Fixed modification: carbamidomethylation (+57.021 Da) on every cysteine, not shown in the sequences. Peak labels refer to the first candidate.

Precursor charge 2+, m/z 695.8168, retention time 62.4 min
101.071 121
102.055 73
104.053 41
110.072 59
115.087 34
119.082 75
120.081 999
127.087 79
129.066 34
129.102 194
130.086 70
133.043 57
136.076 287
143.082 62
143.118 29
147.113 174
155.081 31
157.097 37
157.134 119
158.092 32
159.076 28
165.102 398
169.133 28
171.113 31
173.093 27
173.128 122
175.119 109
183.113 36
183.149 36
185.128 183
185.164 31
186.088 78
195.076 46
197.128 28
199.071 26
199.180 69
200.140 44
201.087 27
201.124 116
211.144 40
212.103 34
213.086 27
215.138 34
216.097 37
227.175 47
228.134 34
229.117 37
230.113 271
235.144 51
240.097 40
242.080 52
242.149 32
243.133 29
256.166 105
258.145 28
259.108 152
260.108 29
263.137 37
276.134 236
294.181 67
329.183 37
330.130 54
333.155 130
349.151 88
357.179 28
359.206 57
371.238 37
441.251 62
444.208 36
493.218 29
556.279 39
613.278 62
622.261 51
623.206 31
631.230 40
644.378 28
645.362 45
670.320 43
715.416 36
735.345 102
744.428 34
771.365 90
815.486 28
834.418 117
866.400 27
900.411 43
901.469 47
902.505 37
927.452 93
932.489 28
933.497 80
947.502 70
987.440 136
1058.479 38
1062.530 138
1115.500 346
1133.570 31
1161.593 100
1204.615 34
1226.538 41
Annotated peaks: 147.113 y1+ +K, 294.181 y2+ +F, 441.251 y3+ +F, 556.279 y4+ +D, 670.320 y5+ +N, 771.365 y6+ +T, 900.411 y7+ +E, 987.440 y8+ +S, 1058.479 y9+ +A, 1115.500 y10+ +G, 276.134 b2+ +FQ, 333.155 b3+ +G, 129.102 y1-H2O+, 130.086 y1-NH3+, 1226.538 y11-NH3+, 613.278 y11-H2O++, 259.108 b2-NH3+, 216.097 int. GAS, 101.071 immonium Q, 102.055 immonium E, 120.081 immonium F
Peptide call: FQGASETNDFFK
Certainty: 0.99
PTMs: none
Monoisotopic mass: 1389.6201 Da
Precursor mass error: -0.8 ppm
Backbone bonds with an ion: 10 of 11
Protein's organism: Giardia intestinalis

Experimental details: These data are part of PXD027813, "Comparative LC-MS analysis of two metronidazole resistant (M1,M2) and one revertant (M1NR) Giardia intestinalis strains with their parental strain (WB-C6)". The sample was prepared from Giardia lamblia ATCC 50803. Trophozoites grown to 80% confluence in TYI-S-33, PBS-washed pellets lysed in octyl glucopyranoside/6 M urea, reduced, alkylated, on-filter trypsin digest; label-free 150 min C18 reversed-phase gradient on Q Exactive Plus Orbitrap. Experimental condition: material: trophozoite cells; medium: TYI-S-33; strain: WB-C6; genotype: parental, metronidazole sensitive. For digestion, trypsin was used. Peptides were fragmented with HCD and the spectra were recorded on Q Exactive Plus.